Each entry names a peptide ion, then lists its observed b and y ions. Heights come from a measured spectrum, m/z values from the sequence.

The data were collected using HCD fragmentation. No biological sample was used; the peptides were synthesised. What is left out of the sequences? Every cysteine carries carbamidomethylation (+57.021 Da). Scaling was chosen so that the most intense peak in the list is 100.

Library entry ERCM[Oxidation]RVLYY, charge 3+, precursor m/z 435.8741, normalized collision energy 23
182.081   28.7 y(1)
345.145   4.3 y(2)
375.163   1.4 b(5)^2+
424.697   2.8 b(6)^2+
458.229   0.5 y(3)
481.239   37.2 b(7)^2+
562.771   100.0 b(8)^2+

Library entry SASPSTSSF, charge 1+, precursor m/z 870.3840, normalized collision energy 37
159.076   62.8 b(2)
166.086   39.6 y(1)
246.108   48.5 b(3)
253.118   100.0 y(2)
340.150   21.3 y(3)
343.161   12.6 b(4)
430.193   7.5 b(5)
441.198   12.5 y(4)
528.230   7.4 y(5)
531.241   3.2 b(6)
618.273   2.2 b(7)
625.283   46.9 y(6)
712.315   3.4 y(7)

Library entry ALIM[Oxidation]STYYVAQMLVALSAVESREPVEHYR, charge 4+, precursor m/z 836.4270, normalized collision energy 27
175.119   17.1 y(1)
185.128   21.5 b(2)
298.213   12.4 b(3)
445.248   6.6 b(4)
586.794   14.8 y(9)^2+
633.328   10.0 b(6)
651.315   9.3 y(10)^2+
652.350   8.9 y(17)^3+
700.849   17.1 y(11)^2+
736.368   34.4 y(12)^2+
779.884   69.4 y(13)^2+
796.391   11.0 b(7)
871.945   100.0 y(15)^2+
921.479   98.3 y(16)^2+
978.021   51.9 y(17)^2+
1043.541   36.0 y(18)^2+
1058.523   28.3 b(9)
1107.570   17.7 y(19)^2+
1143.089   14.5 y(20)^2+
1257.618   15.5 b(11)

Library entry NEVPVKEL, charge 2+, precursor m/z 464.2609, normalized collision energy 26
132.102   3.0 y(1)
244.093   64.7 b(2)
261.145   0.7 y(2)
293.184   11.3 y(5)^2+
342.718   2.1 y(6)^2+
343.161   34.9 b(3)
389.239   18.7 y(3)
440.214   0.5 b(4)
488.308   2.6 y(4)
585.361   100.0 y(5)
684.429   29.4 y(6)
796.420   2.5 b(7)

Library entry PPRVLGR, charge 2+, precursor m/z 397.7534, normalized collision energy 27
175.119   54.2 y(1)
195.113   9.0 b(2)
300.701   53.1 y(5)^2+
349.227   100.0 y(6)^2+
351.214   9.4 b(3)
444.293   36.5 y(4)
620.388   38.6 b(6)

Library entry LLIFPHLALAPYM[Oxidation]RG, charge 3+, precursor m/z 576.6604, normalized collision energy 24
227.175   42.0 b(2)
232.140   0.3 y(2)
320.150   19.2 y(5)^2+
340.259   4.6 b(3)
355.668   4.1 y(6)^2+
361.223   0.9 b(6)^2+
379.176   0.7 y(3)
417.765   1.2 b(7)^2+
453.284   2.9 b(8)^2+
487.328   0.5 b(4)
509.826   2.5 b(9)^2+
542.239   1.6 y(4)
545.345   2.4 b(10)^2+
572.800   10.4 y(10)^2+
621.327   45.2 y(11)^2+
639.292   28.9 y(5)
694.861   27.6 y(12)^2+
710.329   8.9 y(6)
721.440   1.2 b(6)
751.403   100.0 y(13)^2+
807.945   16.6 y(14)^2+
823.413   5.2 y(7)
834.524   0.4 b(7)
894.450   6.8 y(8)
905.561   2.9 b(8)
1007.534   3.0 y(9)
1018.645   2.9 b(9)
1089.682   3.9 b(10)
1144.593   0.9 y(10)
1241.646   1.3 y(11)

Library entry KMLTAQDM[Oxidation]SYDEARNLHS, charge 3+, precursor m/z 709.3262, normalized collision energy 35
106.050   7.1 y(1)
243.109   100.0 y(2)
260.143   10.7 b(2)
356.193   7.4 y(3)
373.227   13.9 b(3)
413.712   5.7 y(7)^2+
470.236   5.9 y(4)
471.225   6.0 y(8)^2+
474.274   5.9 b(4)
545.312   5.7 b(5)
552.757   6.6 y(9)^2+
697.374   8.4 y(6)
750.821   6.7 b(13)^2+
788.397   13.5 b(7)
791.334   6.4 y(13)^2+
826.417   29.9 y(7)
877.376   7.9 y(15)^2+
885.893   10.7 b(15)^2+
941.444   31.8 y(8)
942.435   14.0 b(16)^2+
1104.507   15.0 y(9)
1191.539   16.2 y(10)

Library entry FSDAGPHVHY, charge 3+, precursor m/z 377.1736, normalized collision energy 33
182.081   56.8 y(1)
278.137   16.0 y(4)^2+
319.140   100.0 y(2)
326.664   55.4 y(5)^2+
355.174   57.0 y(6)^2+
390.693   43.2 y(7)^2+
418.208   31.3 y(3)
448.206   13.7 y(8)^2+
491.723   9.8 y(9)^2+
555.267   32.7 y(4)
652.320   34.9 y(5)
709.342   33.5 y(6)
780.379   22.3 y(7)
895.406   5.1 y(8)

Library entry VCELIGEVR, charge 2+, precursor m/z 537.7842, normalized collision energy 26
175.119   4.0 y(1)
260.106   51.9 b(2)
274.187   6.2 y(2)
287.171   0.7 y(5)^2+
389.149   31.2 b(3)
403.230   3.9 y(3)
460.251   67.5 y(4)
488.250   35.4 y(8)^2+
502.233   24.4 b(4)
573.336   52.4 y(5)
615.317   7.4 b(5)
672.339   0.7 b(6)
686.420   39.9 y(6)
801.381   1.1 b(7)
815.462   100.0 y(7)
975.493   13.6 y(8)

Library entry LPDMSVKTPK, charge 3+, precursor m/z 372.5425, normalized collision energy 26
147.113   5.8 y(1)
211.144   1.4 b(2)
237.158   0.4 y(4)^2+
244.166   22.9 y(2)
326.171   0.6 b(3)
330.208   2.5 y(6)^2+
345.213   11.0 y(3)
395.728   9.4 y(7)^2+
453.242   16.8 y(8)^2+
473.308   8.4 y(4)
485.257   0.4 b(9)^2+
501.768   100.0 y(9)^2+
544.244   0.7 b(5)
572.377   5.8 y(5)
659.409   22.3 y(6)
790.449   22.1 y(7)
905.476   25.0 y(8)